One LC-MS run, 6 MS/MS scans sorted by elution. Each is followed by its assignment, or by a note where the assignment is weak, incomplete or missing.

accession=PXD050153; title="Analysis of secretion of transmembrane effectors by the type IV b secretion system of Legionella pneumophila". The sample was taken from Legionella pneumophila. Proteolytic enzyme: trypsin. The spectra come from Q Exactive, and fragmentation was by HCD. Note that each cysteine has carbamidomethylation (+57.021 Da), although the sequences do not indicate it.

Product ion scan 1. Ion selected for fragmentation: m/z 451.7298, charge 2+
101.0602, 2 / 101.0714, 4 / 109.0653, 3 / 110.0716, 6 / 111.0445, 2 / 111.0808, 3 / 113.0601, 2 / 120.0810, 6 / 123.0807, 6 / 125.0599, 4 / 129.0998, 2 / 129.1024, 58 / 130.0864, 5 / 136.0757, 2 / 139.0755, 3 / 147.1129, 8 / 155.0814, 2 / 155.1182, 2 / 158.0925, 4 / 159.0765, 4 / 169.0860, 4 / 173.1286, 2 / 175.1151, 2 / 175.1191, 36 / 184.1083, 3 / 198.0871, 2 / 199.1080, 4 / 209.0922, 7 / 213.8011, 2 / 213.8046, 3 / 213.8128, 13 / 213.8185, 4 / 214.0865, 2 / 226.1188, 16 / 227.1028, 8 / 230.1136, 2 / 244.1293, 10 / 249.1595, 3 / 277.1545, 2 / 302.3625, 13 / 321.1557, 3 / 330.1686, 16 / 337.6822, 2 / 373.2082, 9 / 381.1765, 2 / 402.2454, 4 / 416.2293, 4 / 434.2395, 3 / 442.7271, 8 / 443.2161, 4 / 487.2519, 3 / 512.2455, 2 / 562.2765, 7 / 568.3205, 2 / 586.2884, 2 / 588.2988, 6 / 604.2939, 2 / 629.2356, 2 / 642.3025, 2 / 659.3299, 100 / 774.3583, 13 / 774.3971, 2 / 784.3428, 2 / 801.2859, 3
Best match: KDPCNLR
Match confidence: 0.99
Modified residues: only the fixed ones; Formula: C36H63N13O12S; Monoisotopic mass: 901.4440 Da; Backbone bonds with an ion: 5 of 6; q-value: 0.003; Order not fixed by the main ion series: N5-L6
Assigned peaks:
101.0602, 2 "none" / 101.0714, 4 "none" / 109.0653, 3 "none" / 110.0716, 6 "none" / 111.0445, 2 "none" / 111.0808, 3 "none" / 113.0601, 2 "none" / 120.0810, 6 "none" / 123.0807, 6 "none" / 125.0599, 4 "none" / 129.0998, 2 "none" / 129.1024, 58 "none" / 130.0864, 5 "none" / 136.0757, 2 "none" / 139.0755, 3 "none" / 147.1129, 8 "none" / 155.0814, 2 "none" / 155.1182, 2 "none" / 158.0925, 4 "y1-17" / 159.0765, 4 "none" / 169.0860, 4 "none" / 173.1286, 2 "none" / 175.1151, 2 "none" / 175.1191, 36 "y1" / 184.1083, 3 "none" / 198.0871, 2 "none" / 199.1080, 4 "none" / 209.0922, 7 "none" / 213.8011, 2 "none" / 213.8046, 3 "none" / 213.8128, 13 "none" / 213.8185, 4 "none" / 214.0865, 2 "none" / 226.1188, 16 "b2-18" / 227.1028, 8 "b2-17" / 230.1136, 2 "none" / 244.1293, 10 "b2" / 249.1595, 3 "none" / 277.1545, 2 "none" / 302.3625, 13 "none" / 321.1557, 3 "none" / 330.1686, 16 "y5^2" / 337.6822, 2 "none" / 373.2082, 9 "none" / 381.1765, 2 "none" / 402.2454, 4 "y3" / 416.2293, 4 "none" / 434.2395, 3 "none" / 442.7271, 8 "parent-18^2" / 443.2161, 4 "parent-17^2" / 487.2519, 3 "none" / 512.2455, 2 "none" / 562.2765, 7 "y4" / 568.3205, 2 "none" / 586.2884, 2 "none" / 588.2988, 6 "none" / 604.2939, 2 "none" / 629.2356, 2 "none" / 642.3025, 2 "y5-17" / 659.3299, 100 "y5" / 774.3583, 13 "y6" / 774.3971, 2 "none" / 784.3428, 2 "none" / 801.2859, 3 "none"

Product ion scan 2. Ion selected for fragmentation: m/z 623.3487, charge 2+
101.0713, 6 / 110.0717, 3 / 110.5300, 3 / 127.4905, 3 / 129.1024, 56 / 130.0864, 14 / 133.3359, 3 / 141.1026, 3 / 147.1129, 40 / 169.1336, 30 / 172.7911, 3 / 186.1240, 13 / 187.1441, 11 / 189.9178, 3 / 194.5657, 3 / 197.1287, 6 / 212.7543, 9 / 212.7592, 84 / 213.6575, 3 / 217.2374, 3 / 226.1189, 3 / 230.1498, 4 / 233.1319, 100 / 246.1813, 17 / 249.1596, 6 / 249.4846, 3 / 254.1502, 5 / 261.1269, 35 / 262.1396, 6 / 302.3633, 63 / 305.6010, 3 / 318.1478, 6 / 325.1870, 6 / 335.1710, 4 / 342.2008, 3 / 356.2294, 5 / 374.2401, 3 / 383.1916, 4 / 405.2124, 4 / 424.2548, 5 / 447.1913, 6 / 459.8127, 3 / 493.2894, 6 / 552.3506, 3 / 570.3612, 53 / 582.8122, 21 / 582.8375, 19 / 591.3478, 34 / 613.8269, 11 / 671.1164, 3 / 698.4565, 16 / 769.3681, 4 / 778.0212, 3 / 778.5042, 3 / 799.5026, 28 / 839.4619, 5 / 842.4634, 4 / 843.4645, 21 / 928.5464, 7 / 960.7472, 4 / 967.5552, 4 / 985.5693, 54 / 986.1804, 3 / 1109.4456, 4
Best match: M[+15.9949]LGETKPVQVK
Match confidence: 0.99
Modified residues: oxidation on M1; Formula: C54H96N14O17S; Monoisotopic mass: 1244.6799 Da; Backbone bonds with an ion: 8 of 10; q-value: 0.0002; Order not fixed by the main ion series: M1-L2, P7-V8
Assigned peaks:
101.0713, 6 "imm. Q" / 110.0717, 3 "none" / 110.5300, 3 "none" / 127.4905, 3 "none" / 129.1024, 56 "y1-18" / 130.0864, 14 "y1-17" / 133.3359, 3 "none" / 141.1026, 3 "none" / 147.1129, 40 "y1" / 169.1336, 30 "none" / 172.7911, 3 "none" / 186.1240, 13 "none" / 187.1441, 11 "none" / 189.9178, 3 "none" / 194.5657, 3 "none" / 197.1287, 6 "b2-64" / 212.7543, 9 "none" / 212.7592, 84 "none" / 213.6575, 3 "none" / 217.2374, 3 "none" / 226.1189, 3 "none" / 230.1498, 4 "TK internal" / 233.1319, 100 "a2" / 246.1813, 17 "y2" / 249.1596, 6 "none" / 249.4846, 3 "none" / 254.1502, 5 "b3-64" / 261.1269, 35 "b2" / 262.1396, 6 "none" / 302.3633, 63 "none" / 305.6010, 3 "none" / 318.1478, 6 "b3" / 325.1870, 6 "PVQ internal" / 335.1710, 4 "none" / 342.2008, 3 "none" / 356.2294, 5 "y3-18" / 374.2401, 3 "y3" / 383.1916, 4 "b4-64" / 405.2124, 4 "none" / 424.2548, 5 "PVQV internal" / 447.1913, 6 "b4" / 459.8127, 3 "none" / 493.2894, 6 "y9^2" / 552.3506, 3 "none" / 570.3612, 53 "y5" / 582.8122, 21 "none" / 582.8375, 19 "none" / 591.3478, 34 "parent-64^2" / 613.8269, 11 "none" / 671.1164, 3 "none" / 698.4565, 16 "y6" / 769.3681, 4 "none" / 778.0212, 3 "none" / 778.5042, 3 "none" / 799.5026, 28 "y7" / 839.4619, 5 "none" / 842.4634, 4 "none" / 843.4645, 21 "none" / 928.5464, 7 "y8" / 960.7472, 4 "none" / 967.5552, 4 "y9-18" / 985.5693, 54 "y9" / 986.1804, 3 "none" / 1109.4456, 4 "none"

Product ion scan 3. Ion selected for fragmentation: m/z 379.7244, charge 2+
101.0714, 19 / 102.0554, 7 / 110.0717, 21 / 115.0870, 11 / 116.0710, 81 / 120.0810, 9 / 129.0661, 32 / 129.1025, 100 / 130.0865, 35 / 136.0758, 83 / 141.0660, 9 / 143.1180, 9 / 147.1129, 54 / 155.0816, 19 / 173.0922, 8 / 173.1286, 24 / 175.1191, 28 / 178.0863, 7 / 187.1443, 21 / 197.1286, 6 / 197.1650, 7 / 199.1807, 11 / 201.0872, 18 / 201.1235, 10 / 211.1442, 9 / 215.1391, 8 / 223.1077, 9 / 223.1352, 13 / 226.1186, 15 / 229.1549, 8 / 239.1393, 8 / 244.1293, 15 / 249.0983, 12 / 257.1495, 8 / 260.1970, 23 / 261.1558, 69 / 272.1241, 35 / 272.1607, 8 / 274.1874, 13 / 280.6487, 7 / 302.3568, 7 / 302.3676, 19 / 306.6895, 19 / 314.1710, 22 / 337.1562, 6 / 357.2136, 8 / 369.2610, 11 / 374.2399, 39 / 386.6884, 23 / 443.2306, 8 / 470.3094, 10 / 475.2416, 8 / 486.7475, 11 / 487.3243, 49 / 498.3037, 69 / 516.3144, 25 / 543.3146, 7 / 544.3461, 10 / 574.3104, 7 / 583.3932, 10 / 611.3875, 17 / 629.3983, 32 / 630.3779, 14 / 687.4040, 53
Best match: AGE[+14.0157]LINK
Match confidence: 0.90
Modified residues: methylation on E3; Formula: C33H59N9O11; Monoisotopic mass: 757.4334 Da; Backbone bonds with an ion: 6 of 6; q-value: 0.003; Order not fixed by the main ion series: none
Assigned peaks:
101.0714, 19 "a2" / 102.0554, 7 "none" / 110.0717, 21 "none" / 115.0870, 11 "none" / 116.0710, 81 "none" / 120.0810, 9 "none" / 129.0661, 32 "b2" / 129.1025, 100 "y1-18" / 130.0865, 35 "y1-17" / 136.0758, 83 "none" / 141.0660, 9 "none" / 143.1180, 9 "none" / 147.1129, 54 "y1" / 155.0816, 19 "none" / 173.0922, 8 "none" / 173.1286, 24 "none" / 175.1191, 28 "none" / 178.0863, 7 "none" / 187.1443, 21 "none" / 197.1286, 6 "none" / 197.1650, 7 "none" / 199.1807, 11 "none" / 201.0872, 18 "none" / 201.1235, 10 "none" / 211.1442, 9 "none" / 215.1391, 8 "none" / 223.1077, 9 "none" / 223.1352, 13 "none" / 226.1186, 15 "none" / 229.1549, 8 "none" / 239.1393, 8 "none" / 244.1293, 15 "a3" / 249.0983, 12 "none" / 257.1495, 8 "none" / 260.1970, 23 "none" / 261.1558, 69 "y2" / 272.1241, 35 "b3" / 272.1607, 8 "none" / 274.1874, 13 "none" / 280.6487, 7 "none" / 302.3568, 7 "none" / 302.3676, 19 "none" / 306.6895, 19 "y5-18^2" / 314.1710, 22 "GE[+14.0157]L internal" / 337.1562, 6 "none" / 357.2136, 8 "y3-17" / 369.2610, 11 "none" / 374.2399, 39 "y3" / 386.6884, 23 "none" / 443.2306, 8 "none" / 470.3094, 10 "none" / 475.2416, 8 "none" / 486.7475, 11 "none" / 487.3243, 49 "y4" / 498.3037, 69 "none" / 516.3144, 25 "none" / 543.3146, 7 "none" / 544.3461, 10 "none" / 574.3104, 7 "none" / 583.3932, 10 "none" / 611.3875, 17 "none" / 629.3983, 32 "none" / 630.3779, 14 "y5" / 687.4040, 53 "y6"

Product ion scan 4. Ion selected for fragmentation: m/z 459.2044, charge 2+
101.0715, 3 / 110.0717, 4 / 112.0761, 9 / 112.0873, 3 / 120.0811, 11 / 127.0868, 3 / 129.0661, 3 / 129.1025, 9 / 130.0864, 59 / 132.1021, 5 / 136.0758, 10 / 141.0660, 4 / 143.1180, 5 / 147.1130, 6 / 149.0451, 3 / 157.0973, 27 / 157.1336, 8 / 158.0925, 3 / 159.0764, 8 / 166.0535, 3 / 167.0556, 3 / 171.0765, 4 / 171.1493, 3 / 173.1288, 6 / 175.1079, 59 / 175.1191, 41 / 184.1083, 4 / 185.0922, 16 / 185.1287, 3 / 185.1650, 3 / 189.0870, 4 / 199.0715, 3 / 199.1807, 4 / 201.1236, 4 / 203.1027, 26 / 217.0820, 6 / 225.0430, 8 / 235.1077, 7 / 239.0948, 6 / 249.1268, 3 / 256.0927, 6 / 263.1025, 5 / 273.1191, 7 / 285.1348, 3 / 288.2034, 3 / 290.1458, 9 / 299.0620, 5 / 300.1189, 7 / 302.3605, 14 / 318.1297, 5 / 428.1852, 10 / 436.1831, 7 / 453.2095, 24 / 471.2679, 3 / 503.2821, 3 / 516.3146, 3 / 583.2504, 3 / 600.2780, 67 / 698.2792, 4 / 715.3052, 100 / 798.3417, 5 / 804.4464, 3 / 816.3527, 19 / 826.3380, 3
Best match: TTDFYDR
Match confidence: 0.99
Modified residues: none; Formula: C40H56N10O15; Monoisotopic mass: 916.3927 Da; Backbone bonds with an ion: 6 of 6; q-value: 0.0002; Order not fixed by the main ion series: none
Assigned peaks:
101.0715, 3 "none" / 110.0717, 4 "none" / 112.0761, 9 "none" / 112.0873, 3 "imm. R-17" / 120.0811, 11 "imm. F" / 127.0868, 3 "none" / 129.0661, 3 "none" / 129.1025, 9 "none" / 130.0864, 59 "none" / 132.1021, 5 "none" / 136.0758, 10 "imm. Y" / 141.0660, 4 "none" / 143.1180, 5 "none" / 147.1130, 6 "none" / 149.0451, 3 "none" / 157.0973, 27 "none" / 157.1336, 8 "none" / 158.0925, 3 "y1-17" / 159.0764, 8 "none" / 166.0535, 3 "none" / 167.0556, 3 "none" / 171.0765, 4 "none" / 171.1493, 3 "none" / 173.1288, 6 "none" / 175.1079, 59 "a2" / 175.1191, 41 "y1" / 184.1083, 4 "none" / 185.0922, 16 "b2-18" / 185.1287, 3 "none" / 185.1650, 3 "none" / 189.0870, 4 "TD-28 internal" / 199.0715, 3 "TD-18 internal" / 199.1807, 4 "none" / 201.1236, 4 "none" / 203.1027, 26 "b2" / 217.0820, 6 "TD internal" / 225.0430, 8 "none" / 235.1077, 7 "DF-28 internal" / 239.0948, 6 "none" / 249.1268, 3 "none" / 256.0927, 6 "none" / 263.1025, 5 "DF internal" / 273.1191, 7 "y2-17" / 285.1348, 3 "none" / 288.2034, 3 "none" / 290.1458, 9 "y2" / 299.0620, 5 "none" / 300.1189, 7 "b3-18" / 302.3605, 14 "none" / 318.1297, 5 "b3" / 428.1852, 10 "none" / 436.1831, 7 "y3-17" / 453.2095, 24 "y3" / 471.2679, 3 "none" / 503.2821, 3 "none" / 516.3146, 3 "none" / 583.2504, 3 "y4-17" / 600.2780, 67 "y4" / 698.2792, 4 "y5-17" / 715.3052, 100 "y5" / 798.3417, 5 "y6-18" / 804.4464, 3 "none" / 816.3527, 19 "y6" / 826.3380, 3 "none"

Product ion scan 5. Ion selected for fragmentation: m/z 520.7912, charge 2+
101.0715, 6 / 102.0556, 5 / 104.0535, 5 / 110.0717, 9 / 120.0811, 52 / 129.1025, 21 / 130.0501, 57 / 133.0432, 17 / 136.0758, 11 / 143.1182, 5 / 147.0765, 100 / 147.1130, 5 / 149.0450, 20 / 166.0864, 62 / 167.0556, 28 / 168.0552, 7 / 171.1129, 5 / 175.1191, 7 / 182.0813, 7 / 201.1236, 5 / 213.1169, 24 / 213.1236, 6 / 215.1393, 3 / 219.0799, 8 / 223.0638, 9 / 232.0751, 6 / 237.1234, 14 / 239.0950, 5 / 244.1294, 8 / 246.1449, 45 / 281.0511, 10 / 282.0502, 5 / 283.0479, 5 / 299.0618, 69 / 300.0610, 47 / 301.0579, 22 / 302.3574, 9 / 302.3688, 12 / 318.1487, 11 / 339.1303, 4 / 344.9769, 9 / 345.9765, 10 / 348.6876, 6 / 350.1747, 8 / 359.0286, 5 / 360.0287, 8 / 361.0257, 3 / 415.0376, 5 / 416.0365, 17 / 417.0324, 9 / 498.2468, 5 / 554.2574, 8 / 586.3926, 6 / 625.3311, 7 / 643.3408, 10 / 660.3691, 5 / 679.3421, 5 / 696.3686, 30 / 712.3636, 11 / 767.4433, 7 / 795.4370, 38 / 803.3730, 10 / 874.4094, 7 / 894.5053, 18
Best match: KIDGPNAVVQ
Match confidence: 0.70
Assigned peaks:
101.0715, 6 "imm. Q" / 102.0556, 5 "none" / 104.0535, 5 "none" / 110.0717, 9 "none" / 120.0811, 52 "none" / 129.1025, 21 "none" / 130.0501, 57 "y1-17" / 133.0432, 17 "none" / 136.0758, 11 "none" / 143.1182, 5 "none" / 147.0765, 100 "y1" / 147.1130, 5 "none" / 149.0450, 20 "none" / 166.0864, 62 "none" / 167.0556, 28 "none" / 168.0552, 7 "none" / 171.1129, 5 "none" / 175.1191, 7 "none" / 182.0813, 7 "none" / 201.1236, 5 "none" / 213.1169, 24 "none" / 213.1236, 6 "none" / 215.1393, 3 "none" / 219.0799, 8 "none" / 223.0638, 9 "none" / 232.0751, 6 "none" / 237.1234, 14 "none" / 239.0950, 5 "none" / 244.1294, 8 "none" / 246.1449, 45 "y2" / 281.0511, 10 "none" / 282.0502, 5 "none" / 283.0479, 5 "none" / 299.0618, 69 "none" / 300.0610, 47 "none" / 301.0579, 22 "none" / 302.3574, 9 "none" / 302.3688, 12 "none" / 318.1487, 11 "none" / 339.1303, 4 "none" / 344.9769, 9 "none" / 345.9765, 10 "none" / 348.6876, 6 "b7^2" / 350.1747, 8 "none" / 359.0286, 5 "none" / 360.0287, 8 "none" / 361.0257, 3 "none" / 415.0376, 5 "none" / 416.0365, 17 "none" / 417.0324, 9 "none" / 498.2468, 5 "none" / 554.2574, 8 "none" / 586.3926, 6 "none" / 625.3311, 7 "b6" / 643.3408, 10 "none" / 660.3691, 5 "none" / 679.3421, 5 "b7-17" / 696.3686, 30 "b7" / 712.3636, 11 "none" / 767.4433, 7 "a8" / 795.4370, 38 "b8" / 803.3730, 10 "none" / 874.4094, 7 "none" / 894.5053, 18 "b9"

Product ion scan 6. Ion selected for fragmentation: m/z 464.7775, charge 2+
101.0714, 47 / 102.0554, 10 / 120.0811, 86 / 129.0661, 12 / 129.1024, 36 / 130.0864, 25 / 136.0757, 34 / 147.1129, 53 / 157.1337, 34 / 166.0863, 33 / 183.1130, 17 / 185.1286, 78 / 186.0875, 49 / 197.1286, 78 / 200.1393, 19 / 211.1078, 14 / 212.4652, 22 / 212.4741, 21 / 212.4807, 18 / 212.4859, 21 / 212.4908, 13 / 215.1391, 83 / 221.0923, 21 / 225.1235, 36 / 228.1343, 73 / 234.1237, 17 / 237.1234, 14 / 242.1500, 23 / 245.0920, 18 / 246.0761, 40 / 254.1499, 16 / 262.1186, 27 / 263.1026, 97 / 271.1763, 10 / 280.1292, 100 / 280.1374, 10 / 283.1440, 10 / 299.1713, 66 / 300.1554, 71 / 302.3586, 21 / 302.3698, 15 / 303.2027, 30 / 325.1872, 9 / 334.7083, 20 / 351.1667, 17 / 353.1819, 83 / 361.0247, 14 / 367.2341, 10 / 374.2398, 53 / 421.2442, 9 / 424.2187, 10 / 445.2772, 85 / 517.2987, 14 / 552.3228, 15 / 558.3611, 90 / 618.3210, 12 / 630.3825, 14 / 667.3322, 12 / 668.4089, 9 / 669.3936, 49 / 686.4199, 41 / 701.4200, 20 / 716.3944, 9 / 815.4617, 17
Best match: LNALELQK
Match confidence: 0.99
Modified residues: none; Formula: C41H73N11O13; Monoisotopic mass: 927.5389 Da; Backbone bonds with an ion: 5 of 7; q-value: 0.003; Order not fixed by the main ion series: E5-Q7
Assigned peaks:
101.0714, 47 "imm. Q" / 102.0554, 10 "imm. E" / 120.0811, 86 "none" / 129.0661, 12 "none" / 129.1024, 36 "y1-18" / 130.0864, 25 "y1-17" / 136.0757, 34 "none" / 147.1129, 53 "y1" / 157.1337, 34 "none" / 166.0863, 33 "none" / 183.1130, 17 "none" / 185.1286, 78 "none" / 186.0875, 49 "none" / 197.1286, 78 "none" / 200.1393, 19 "a2" / 211.1078, 14 "b2-17" / 212.4652, 22 "none" / 212.4741, 21 "none" / 212.4807, 18 "none" / 212.4859, 21 "none" / 212.4908, 13 "none" / 215.1391, 83 "none" / 221.0923, 21 "none" / 225.1235, 36 "none" / 228.1343, 73 "b2" / 234.1237, 17 "none" / 237.1234, 14 "none" / 242.1500, 23 "none" / 245.0920, 18 "none" / 246.0761, 40 "none" / 254.1499, 16 "none" / 262.1186, 27 "none" / 263.1026, 97 "none" / 271.1763, 10 "a3" / 280.1292, 100 "none" / 280.1374, 10 "none" / 283.1440, 10 "none" / 299.1713, 66 "b3" / 300.1554, 71 "none" / 302.3586, 21 "none" / 302.3698, 15 "none" / 303.2027, 30 "none" / 325.1872, 9 "none" / 334.7083, 20 "none" / 351.1667, 17 "none" / 353.1819, 83 "none" / 361.0247, 14 "none" / 367.2341, 10 "none" / 374.2398, 53 "none" / 421.2442, 9 "none" / 424.2187, 10 "none" / 445.2772, 85 "none" / 517.2987, 14 "y4" / 552.3228, 15 "none" / 558.3611, 90 "none" / 618.3210, 12 "none" / 630.3825, 14 "y5" / 667.3322, 12 "none" / 668.4089, 9 "none" / 669.3936, 49 "none" / 686.4199, 41 "none" / 701.4200, 20 "y6" / 716.3944, 9 "none" / 815.4617, 17 "y7"